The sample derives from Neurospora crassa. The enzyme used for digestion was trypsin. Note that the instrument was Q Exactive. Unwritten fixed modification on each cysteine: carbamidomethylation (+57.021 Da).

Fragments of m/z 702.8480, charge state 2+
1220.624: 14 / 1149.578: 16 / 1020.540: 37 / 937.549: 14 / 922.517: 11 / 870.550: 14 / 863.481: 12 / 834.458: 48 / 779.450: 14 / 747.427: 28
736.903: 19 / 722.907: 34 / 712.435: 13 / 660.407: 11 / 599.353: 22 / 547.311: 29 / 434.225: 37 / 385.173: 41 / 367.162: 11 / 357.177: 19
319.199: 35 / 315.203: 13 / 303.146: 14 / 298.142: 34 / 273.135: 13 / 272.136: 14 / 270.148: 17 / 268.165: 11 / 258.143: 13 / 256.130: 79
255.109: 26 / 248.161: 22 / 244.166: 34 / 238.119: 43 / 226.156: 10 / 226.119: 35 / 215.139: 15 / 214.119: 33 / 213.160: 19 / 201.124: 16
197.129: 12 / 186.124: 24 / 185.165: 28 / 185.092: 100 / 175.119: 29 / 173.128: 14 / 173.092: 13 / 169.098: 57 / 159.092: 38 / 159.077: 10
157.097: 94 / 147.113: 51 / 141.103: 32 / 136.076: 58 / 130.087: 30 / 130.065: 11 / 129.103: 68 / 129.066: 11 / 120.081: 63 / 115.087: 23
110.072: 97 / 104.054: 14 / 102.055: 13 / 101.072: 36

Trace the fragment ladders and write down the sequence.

Charge 2+ and m/z 702.8480 put the neutral mass of the precursor at 1403.681 Da.

y series, C-terminal end first, starting from the mass of water plus a proton (19.018):
y1 147.113: +128.095 = K
y2 248.161: +101.048 = T
y3 319.199: +71.038 = A
y4 434.225: +115.026 = D
y5 547.311: +113.086 = L/I
y7 747.427: +200.116 = maybe L/I + S, or T + V; order not shown
y8 834.458: +87.031 = S
y9 1020.540: +186.082 = W
y10 1149.578: +129.038 = E
y11 1220.624: +71.046 = A
The whole peptide (MH+) lies 184.06 above the last y ion, matching a gap (residues unknown)

b series, reading in from the N-terminus, initial value a proton (1.007):
b2 185.092: +184.085 = maybe P + S; order not shown
b3 256.130: +71.038 = A
b4 385.173: +129.043 = E

These steps get as far as {184.085}AEWS{200.116}LDATK, leaving the gaps open. Leu and Ile weigh the same, so both are written L.

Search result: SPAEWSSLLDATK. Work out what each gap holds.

184.085 Da is SP, whose residues add up to 184.085.
200.116 Da is SL, whose residues add up to 200.116.
Whole peptide: calculated 1403.693 Da, measured 1403.681.

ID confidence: probable
Assigned peaks: 147.11 = y1; 248.16 = y2; 319.20 = y3; 434.23 = y4; 547.31 = y5; 747.43 = y7; 834.46 = y8; 1020.54 = y9; 1149.58 = y10; 1220.62 = y11; 185.09 = b2; 256.13 = b3; 385.17 = b4; 129.10 = y1-H2O; 130.09 = y1-NH3; 238.12 = b3-H2O; 367.16 = b4-H2O; 157.10 = a2; 357.18 = a4; 141.10 = int. PA-CO; 169.10 = int. PA; 173.09 = int. AT; 173.13 = int. SL-CO; 201.12 = int. SL; 298.14 = int. PAE; 102.06 = Imm-E; 159.09 = Imm-W